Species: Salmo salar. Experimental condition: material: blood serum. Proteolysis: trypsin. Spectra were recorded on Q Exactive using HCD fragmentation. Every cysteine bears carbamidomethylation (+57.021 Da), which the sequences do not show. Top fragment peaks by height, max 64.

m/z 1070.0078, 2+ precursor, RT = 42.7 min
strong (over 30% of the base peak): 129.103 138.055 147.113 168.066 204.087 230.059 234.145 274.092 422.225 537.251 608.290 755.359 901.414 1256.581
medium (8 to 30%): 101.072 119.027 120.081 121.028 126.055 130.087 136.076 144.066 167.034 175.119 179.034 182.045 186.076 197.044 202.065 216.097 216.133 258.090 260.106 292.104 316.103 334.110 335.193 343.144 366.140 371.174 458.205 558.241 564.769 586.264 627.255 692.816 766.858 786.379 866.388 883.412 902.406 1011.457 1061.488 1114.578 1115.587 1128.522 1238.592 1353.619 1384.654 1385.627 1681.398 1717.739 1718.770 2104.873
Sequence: M[Oxidation]QLS[Dehydrated]QSLDNLQQFADSTSK
Conf.: 0.30
Other possibilities: M[Oxidation]QLSQS[Dehydrated]LDNLQQFADSTSK (0.20)
Measured neutral mass: 2138.001 Da
Peak annotations (first sequence): 101.072 imm. Q, 120.081 imm. F, 129.103 y1-H2O, 130.087 y1-NH3, 147.113 y1, 216.097 int QS, 216.133 y2-H2O, 234.145 y2, 258.090 b2-H2O, 335.193 y3, 371.174 b3-H2O, 422.225 y4, 458.205 b4, 537.251 y5, 586.264 b5, 608.290 y6, 755.359 y7, 786.379 b7, 866.388 y8-NH3, 883.412 y8, 901.414 b8, 1011.457 y9, 1061.488 p-NH3++, 1128.522 b10, 1238.592 y11, 1256.581 b11, 1353.619 y12, 1384.654 b12